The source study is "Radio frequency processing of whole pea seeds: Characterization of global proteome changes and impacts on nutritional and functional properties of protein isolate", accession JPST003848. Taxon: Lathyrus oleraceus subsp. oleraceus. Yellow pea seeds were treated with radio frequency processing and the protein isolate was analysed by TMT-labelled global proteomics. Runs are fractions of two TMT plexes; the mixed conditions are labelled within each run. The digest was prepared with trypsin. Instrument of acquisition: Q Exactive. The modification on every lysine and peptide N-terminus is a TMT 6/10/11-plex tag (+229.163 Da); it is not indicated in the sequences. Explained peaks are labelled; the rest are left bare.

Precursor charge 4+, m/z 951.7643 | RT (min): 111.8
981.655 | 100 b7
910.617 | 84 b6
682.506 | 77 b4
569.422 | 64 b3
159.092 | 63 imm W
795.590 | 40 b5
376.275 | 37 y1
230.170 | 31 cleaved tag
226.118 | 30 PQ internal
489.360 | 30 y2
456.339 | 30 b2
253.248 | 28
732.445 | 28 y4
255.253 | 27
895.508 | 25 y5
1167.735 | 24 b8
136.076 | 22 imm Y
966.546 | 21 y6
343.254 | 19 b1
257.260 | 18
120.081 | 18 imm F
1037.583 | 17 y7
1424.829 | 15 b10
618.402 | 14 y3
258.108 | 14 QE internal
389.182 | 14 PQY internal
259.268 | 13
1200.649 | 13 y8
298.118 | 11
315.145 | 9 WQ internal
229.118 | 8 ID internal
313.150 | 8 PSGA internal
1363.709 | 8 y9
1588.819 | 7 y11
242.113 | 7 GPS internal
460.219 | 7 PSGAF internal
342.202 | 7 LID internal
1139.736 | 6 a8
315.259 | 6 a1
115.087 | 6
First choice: ILILIDAWQEAFGGPSGAFPQYYAAYNELK (0.99)
Modified residues: only the fixed ones | Formula: C176[13C]8H269N37[15N]2O48 | Monoisotopic mass: 3803.0016 Da | Error: +7.0 ppm | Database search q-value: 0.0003 | Source protein: Uncharacterized protein (KIW84_052546, A0A9D4WMY0) | Protein's organism: Pisum sativum